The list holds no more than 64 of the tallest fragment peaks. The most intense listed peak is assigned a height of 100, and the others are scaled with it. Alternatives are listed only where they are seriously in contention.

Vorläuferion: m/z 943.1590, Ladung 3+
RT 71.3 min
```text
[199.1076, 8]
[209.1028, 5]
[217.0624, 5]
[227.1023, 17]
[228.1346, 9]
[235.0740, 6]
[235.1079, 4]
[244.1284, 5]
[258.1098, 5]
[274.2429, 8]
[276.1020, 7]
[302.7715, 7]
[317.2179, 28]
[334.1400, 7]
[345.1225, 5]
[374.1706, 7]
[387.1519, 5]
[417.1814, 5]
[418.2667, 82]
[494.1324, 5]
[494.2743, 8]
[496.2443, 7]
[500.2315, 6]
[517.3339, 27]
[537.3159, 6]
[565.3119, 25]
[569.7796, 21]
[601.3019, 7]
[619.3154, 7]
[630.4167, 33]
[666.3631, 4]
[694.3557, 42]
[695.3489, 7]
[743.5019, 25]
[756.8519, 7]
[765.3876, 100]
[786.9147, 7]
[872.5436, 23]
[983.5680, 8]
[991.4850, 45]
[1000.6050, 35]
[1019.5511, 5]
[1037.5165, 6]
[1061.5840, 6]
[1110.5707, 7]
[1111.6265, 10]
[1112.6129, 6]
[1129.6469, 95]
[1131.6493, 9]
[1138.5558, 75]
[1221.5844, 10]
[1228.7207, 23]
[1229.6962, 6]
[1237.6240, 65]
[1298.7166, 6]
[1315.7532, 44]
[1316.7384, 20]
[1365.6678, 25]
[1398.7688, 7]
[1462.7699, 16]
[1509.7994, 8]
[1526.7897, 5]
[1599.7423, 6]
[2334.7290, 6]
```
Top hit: TAAIHAEAPEFVQM(+15.99)SVEQEILVTGIK
Certainty: 99%
Modifications: oxidation on M14 | Molecular formula: C125H203N31O41S | Theoretical neutral mass: 2826.4473 Da | Matched intensity: 88% | Bonds covered: 19 of 25 | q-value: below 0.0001
Labelled peaks: 199.1076 (int PE-CO), 209.1028 (int HA), 217.0624 (int M(+15.99)S-H2O), 227.1023 (int PE), 228.1346 (int VQ), 235.0740 (int M(+15.99)S), 244.1284 (b3), 258.1098 (int EQ), 276.1020 (int QM(+15.99)), 317.2179 (y3), 334.1400 (int M(+15.99)SV), 374.1706 (int PEF), 387.1519 (int EQE), 418.2667 (y4), 494.2743 (b5), 496.2443 (b10^2+), 500.2315 (int EQEI), 517.3339 (y5), 537.3159 (a6), 565.3119 (b6), 569.7796 (b11^2+), 601.3019 (int PEFVQ), 619.3154 (b12^2+), 630.4167 (y6), 694.3557 (b7), 743.5019 (y7), 756.8519 (b14^2+), 765.3876 (b8), 786.9147 (y14-H2O^2+), 872.5436 (y8), 983.5680 (y9-NH3), 991.4850 (b10), 1000.6050 (y9), 1111.6265 (y10-H2O), 1112.6129 (y10-NH3), 1129.6469 (y10), 1138.5558 (b11), 1228.7207 (y11), 1237.6240 (b12), 1298.7166 (y12-NH3), 1315.7532 (y12), 1365.6678 (b13), 1462.7699 (y13), 1599.7423 (b15)

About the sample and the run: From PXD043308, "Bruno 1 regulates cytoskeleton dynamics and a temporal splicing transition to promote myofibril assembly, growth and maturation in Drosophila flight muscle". Material from Drosophila melanogaster was analysed. Experimental condition: material: flight muscle. Cleaved with trypsin. The mass spectrometer used was Q Exactive HF, with HCD as the fragmentation method.